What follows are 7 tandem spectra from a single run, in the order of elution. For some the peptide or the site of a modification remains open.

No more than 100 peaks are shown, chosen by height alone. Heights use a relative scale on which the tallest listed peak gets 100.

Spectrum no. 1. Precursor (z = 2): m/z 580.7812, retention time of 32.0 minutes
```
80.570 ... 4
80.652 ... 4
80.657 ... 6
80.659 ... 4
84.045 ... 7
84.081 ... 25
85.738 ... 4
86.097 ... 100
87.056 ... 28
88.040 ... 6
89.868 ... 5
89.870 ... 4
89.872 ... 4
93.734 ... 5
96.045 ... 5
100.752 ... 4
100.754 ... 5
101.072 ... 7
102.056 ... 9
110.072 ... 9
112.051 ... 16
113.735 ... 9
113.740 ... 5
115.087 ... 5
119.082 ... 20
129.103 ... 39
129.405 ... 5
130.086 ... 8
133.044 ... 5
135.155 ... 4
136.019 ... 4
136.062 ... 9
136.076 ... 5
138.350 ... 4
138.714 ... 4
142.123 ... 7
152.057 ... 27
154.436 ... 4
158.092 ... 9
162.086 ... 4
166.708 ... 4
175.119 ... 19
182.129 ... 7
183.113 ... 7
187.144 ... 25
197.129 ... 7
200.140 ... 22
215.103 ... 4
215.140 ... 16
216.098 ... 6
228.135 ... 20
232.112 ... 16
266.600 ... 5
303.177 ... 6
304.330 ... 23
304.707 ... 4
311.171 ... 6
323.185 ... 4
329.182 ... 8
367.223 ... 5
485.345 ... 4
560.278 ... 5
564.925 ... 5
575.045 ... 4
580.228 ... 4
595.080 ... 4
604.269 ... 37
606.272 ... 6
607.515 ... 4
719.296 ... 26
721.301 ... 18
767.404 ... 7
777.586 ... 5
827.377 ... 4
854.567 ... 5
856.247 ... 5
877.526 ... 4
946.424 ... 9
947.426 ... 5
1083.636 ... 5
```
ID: LTNLDGENER [0.80]
Fragment annotation: immonium E-H2O 84.045, immonium L/I 86.097, immonium N 87.056, immonium D 88.040, immonium E 102.056, y1-NH3 158.092, y1 175.119, a2 187.144, b2-H2O 197.129, b2 215.140, b3-H2O 311.171, b3 329.182, y5 604.269, y6 719.296, y8 946.424, y8 13C 947.426

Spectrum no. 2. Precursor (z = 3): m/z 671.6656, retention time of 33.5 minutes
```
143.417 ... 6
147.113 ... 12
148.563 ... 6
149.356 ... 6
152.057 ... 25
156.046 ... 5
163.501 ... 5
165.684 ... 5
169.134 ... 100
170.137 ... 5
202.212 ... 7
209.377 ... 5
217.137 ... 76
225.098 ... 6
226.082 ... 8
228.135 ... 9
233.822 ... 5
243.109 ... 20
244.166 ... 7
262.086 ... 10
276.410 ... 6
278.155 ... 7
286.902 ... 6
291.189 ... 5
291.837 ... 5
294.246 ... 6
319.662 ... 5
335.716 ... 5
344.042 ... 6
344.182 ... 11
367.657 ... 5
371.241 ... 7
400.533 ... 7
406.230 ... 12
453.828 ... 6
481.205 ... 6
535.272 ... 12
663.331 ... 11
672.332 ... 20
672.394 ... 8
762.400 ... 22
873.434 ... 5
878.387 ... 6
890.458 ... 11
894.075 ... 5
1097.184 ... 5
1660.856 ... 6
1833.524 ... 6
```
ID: unknown

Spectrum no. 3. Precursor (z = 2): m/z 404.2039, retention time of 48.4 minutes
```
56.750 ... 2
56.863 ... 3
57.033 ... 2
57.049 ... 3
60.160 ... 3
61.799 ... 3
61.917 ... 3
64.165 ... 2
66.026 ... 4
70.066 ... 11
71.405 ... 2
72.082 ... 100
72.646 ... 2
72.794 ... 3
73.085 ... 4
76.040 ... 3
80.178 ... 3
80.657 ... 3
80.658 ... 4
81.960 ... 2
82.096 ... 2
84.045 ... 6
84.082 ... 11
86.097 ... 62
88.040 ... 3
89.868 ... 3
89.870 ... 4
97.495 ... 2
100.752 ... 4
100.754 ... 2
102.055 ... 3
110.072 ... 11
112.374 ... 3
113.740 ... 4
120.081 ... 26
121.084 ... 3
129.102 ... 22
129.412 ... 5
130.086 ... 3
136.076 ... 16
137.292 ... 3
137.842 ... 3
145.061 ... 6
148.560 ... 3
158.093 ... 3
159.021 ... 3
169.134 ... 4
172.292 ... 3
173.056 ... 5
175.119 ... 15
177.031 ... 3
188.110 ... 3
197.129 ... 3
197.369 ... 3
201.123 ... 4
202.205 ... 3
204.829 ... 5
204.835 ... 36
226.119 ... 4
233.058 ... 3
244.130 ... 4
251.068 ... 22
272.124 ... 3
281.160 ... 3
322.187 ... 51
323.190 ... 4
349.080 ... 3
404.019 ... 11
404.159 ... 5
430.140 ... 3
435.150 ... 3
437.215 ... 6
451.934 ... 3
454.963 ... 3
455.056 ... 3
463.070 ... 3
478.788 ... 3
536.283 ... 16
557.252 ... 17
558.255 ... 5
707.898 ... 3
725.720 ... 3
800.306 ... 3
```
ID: DGVVDFR [0.55]
Fragment annotation: immonium V 72.082, immonium V 13C 73.085, a1 88.040, immonium F 120.081, immonium F 13C 121.084, a2 145.061, y1-NH3 158.093, b2 173.056, y1 175.119, a3 244.130, b3 272.124, y2 322.187, y2 13C 323.190, y3 437.215, y4 536.283

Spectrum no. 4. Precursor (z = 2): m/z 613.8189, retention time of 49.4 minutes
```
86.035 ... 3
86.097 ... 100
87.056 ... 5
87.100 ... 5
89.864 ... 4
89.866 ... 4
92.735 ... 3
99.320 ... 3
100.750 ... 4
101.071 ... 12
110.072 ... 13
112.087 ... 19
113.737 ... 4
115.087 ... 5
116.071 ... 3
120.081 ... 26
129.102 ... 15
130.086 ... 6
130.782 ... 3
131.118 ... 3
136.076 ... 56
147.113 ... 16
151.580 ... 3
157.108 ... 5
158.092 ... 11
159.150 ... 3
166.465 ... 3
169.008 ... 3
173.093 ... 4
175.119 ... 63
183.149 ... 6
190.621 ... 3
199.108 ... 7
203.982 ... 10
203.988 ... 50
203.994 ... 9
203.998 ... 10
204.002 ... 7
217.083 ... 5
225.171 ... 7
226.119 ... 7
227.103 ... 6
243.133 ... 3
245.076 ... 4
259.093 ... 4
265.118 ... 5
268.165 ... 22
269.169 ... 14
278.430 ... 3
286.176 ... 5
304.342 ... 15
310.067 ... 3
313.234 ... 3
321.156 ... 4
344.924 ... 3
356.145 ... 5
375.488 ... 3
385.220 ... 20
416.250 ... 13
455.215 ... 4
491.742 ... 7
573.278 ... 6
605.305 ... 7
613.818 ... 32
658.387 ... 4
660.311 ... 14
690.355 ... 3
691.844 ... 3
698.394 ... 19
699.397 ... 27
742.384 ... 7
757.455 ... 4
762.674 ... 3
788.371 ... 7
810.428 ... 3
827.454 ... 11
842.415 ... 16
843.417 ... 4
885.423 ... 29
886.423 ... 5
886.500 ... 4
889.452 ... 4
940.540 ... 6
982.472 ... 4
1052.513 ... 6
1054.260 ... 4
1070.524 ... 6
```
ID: RLDGSVNFYR [0.60]
Fragment annotation: immonium L/I 86.097, immonium N 87.056, immonium L/I 13C 87.100, immonium R-NH3 112.087, immonium F 120.081, immonium Y 136.076, y1-H2O 157.108, y1-NH3 158.092, y1 175.119, y2-NH3 321.156, b3 385.220, precursor-NH3²⁺ 605.305, precursor²⁺ 613.818, b7 742.384, y7 842.415, y7 13C 843.417, b8 889.452, b9 1052.513, y9 1070.524

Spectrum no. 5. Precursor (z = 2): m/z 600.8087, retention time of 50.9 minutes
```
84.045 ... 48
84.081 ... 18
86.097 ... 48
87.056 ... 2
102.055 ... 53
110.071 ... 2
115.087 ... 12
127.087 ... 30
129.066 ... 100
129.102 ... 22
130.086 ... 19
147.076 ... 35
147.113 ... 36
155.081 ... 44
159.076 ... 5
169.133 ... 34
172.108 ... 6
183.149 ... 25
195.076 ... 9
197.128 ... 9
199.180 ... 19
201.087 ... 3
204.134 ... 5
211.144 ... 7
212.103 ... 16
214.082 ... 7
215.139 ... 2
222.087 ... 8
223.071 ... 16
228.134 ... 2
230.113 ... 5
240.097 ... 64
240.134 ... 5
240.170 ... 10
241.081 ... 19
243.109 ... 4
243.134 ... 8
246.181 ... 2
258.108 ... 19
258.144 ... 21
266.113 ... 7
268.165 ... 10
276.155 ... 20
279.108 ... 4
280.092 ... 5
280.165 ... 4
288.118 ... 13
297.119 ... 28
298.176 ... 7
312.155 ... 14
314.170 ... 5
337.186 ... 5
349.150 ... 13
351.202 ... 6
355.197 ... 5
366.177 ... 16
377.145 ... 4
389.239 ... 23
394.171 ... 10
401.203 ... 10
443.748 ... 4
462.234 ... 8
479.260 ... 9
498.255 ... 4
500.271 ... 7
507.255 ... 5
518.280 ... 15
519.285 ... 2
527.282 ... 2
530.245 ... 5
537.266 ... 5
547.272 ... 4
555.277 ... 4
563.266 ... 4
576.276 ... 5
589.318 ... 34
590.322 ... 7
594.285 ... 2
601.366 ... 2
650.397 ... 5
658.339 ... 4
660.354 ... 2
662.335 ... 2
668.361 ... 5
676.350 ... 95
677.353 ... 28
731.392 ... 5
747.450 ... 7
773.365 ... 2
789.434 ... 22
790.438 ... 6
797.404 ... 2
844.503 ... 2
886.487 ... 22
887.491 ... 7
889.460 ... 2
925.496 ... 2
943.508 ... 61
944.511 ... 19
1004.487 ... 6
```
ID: VPDASGVGLEEK [0.70]
Fragment annotation: immonium E-H2O 84.045, immonium K-NH3 84.081, immonium L/I 86.097, immonium E 102.055, y1-H2O 129.102, y1-NH3 130.086, y1 147.113, a2 169.133, b2 197.128, y2-H2O 258.144, y2 276.155, b3 312.155, y8-NH3²⁺ 401.203, y4-H2O 500.271, y4 518.280, y4 13C 519.285, y7 731.392, y9 889.460, y10 1004.487

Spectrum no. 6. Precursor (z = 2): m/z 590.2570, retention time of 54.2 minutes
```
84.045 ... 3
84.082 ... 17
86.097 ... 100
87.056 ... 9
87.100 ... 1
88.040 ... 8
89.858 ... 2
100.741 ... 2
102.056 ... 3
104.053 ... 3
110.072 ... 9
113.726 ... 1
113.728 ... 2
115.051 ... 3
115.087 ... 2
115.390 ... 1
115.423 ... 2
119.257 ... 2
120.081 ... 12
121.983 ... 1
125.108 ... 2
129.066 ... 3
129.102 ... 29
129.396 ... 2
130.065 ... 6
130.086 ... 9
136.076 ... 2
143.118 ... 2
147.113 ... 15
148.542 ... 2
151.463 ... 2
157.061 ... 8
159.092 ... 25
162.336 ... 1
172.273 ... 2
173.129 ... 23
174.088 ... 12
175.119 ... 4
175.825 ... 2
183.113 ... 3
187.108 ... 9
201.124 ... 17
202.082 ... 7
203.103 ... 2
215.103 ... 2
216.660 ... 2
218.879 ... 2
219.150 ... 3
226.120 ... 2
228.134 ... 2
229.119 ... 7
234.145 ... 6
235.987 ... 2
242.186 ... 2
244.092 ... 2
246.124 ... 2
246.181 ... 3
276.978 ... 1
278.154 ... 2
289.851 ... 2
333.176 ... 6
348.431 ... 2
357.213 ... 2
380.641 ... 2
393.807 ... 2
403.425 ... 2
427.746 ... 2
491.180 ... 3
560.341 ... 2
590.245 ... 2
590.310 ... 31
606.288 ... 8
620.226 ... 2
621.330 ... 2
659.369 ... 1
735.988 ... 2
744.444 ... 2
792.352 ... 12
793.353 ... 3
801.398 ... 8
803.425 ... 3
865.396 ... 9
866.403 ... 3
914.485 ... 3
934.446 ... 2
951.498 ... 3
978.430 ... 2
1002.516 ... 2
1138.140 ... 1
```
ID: NSWGESWGEK [0.75]
Fragment annotation: immonium E-H2O 84.045, immonium K-NH3 84.082, a1 87.056, immonium E 102.056, y1-H2O 129.102, y1-NH3 130.086, y1 147.113, immonium W 159.092, a2 174.088, b2 202.082, y3 333.176, y5 606.288, y7 792.352, y7 13C 793.353, y8 978.430

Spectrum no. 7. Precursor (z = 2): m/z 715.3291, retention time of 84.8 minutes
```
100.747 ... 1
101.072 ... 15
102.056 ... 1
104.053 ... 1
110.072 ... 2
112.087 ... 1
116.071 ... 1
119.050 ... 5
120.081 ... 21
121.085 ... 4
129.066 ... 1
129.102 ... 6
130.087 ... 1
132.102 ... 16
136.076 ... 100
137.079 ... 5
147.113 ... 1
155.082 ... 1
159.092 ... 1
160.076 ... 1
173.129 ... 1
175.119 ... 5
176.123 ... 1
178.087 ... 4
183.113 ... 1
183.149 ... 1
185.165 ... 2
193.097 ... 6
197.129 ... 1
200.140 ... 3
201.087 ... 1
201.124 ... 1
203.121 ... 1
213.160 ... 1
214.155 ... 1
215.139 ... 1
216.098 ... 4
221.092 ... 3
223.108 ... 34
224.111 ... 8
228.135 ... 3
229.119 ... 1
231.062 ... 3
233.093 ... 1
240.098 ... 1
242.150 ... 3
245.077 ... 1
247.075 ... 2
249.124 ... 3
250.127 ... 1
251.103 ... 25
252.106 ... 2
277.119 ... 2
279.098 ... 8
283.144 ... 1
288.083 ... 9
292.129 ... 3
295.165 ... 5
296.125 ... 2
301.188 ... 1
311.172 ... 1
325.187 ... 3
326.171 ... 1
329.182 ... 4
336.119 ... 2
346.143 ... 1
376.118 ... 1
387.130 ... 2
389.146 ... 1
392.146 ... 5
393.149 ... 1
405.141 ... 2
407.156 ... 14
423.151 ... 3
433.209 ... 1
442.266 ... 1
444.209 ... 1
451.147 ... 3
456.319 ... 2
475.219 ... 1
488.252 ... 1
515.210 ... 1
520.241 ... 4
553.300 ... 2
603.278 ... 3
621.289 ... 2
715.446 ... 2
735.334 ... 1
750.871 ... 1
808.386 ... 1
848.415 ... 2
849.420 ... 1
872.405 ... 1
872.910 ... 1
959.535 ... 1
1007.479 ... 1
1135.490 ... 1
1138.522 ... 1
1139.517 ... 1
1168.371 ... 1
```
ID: no confident match

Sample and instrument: Protease for the digest: trypsin. The data come from Q Exactive.